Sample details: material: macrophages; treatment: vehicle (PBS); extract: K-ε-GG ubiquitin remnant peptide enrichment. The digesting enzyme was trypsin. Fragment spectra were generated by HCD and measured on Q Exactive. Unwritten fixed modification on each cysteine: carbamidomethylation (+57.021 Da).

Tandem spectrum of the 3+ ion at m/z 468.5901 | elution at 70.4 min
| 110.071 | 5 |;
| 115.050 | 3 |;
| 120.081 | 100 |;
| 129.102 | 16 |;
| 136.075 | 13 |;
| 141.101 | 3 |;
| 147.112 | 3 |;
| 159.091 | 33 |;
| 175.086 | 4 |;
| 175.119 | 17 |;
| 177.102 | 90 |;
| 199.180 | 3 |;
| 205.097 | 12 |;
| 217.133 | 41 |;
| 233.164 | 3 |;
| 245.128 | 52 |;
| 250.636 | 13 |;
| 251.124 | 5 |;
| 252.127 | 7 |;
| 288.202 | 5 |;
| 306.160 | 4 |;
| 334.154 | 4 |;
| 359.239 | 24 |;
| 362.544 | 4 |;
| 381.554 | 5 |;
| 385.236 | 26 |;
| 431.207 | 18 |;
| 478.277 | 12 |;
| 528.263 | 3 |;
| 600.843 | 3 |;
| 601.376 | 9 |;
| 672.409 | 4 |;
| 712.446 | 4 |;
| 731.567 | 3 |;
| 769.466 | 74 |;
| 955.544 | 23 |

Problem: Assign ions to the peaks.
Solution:
- 175.119: y1 +R
- 288.202: y2 +L
- 359.239: y3 +A
- 601.376: y4 +K[GG]
- 672.409: y5 +A
- 769.466: y6 +P
- 385.236: y6++
- 955.544: y7 +W
- 478.277: y7++
- 205.097: b2 +GF
- 431.207: b4-H2O
- 177.102: a2
- 217.133: internal-FP-CO
- 245.128: internal-FP
- 306.160: internal-FW-CO
- 334.154: internal-FW
- 528.263: internal-PFWP
- 120.081: immonium F
- 159.091: immonium W

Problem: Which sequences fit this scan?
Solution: GFPFWPAK[GG]ALR (confident, 99%)

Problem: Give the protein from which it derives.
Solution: Protein kinase C binding protein 1 (Zmynd8, Q80Y82), residues 311 to 321.